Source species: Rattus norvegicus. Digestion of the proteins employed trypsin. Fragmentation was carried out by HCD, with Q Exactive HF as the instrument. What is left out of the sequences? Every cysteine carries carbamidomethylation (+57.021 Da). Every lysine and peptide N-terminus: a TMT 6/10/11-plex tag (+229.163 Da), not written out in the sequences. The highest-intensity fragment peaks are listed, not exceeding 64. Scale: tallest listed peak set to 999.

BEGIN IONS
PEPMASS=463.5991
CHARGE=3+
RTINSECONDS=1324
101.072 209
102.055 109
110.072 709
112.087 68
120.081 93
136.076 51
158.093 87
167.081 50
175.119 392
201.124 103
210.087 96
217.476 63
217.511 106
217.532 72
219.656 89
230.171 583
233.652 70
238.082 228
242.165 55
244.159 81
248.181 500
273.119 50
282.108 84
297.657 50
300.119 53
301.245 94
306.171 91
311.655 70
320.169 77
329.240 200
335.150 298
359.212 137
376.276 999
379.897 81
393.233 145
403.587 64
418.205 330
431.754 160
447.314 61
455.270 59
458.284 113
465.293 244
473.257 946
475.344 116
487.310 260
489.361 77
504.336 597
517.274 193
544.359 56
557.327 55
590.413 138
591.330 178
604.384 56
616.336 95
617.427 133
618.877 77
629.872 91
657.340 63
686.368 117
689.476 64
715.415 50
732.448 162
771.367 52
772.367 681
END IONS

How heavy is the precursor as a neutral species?
The m/z less the proton mass (1.00728), all multiplied by 3, is 1387.775 Da.

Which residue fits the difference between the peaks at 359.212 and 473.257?
The observed gap, 114.045, agrees with the residue mass of asparagine (N), 114.043.

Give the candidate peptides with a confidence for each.
1. ENPSDLQK, high

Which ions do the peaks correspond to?
y1 376.28, b2 473.26, b5 772.37, y2 504.34, tag ion 230.17, y2-NH3 487.31, Imm-Q 101.07, y4 732.45, b1 359.21, y3 617.43, Imm-E 102.06, int PSD-H2O 282.11, y2-NH3^2+ 244.16, b4 657.34, int PSD 300.12, y4-NH3 715.42

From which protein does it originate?
MIA SH3 domain ER export factor 3 (Mia3, A0ABK0LMS4), residues 835 to 842 (other genes whose proteins hold it: 1).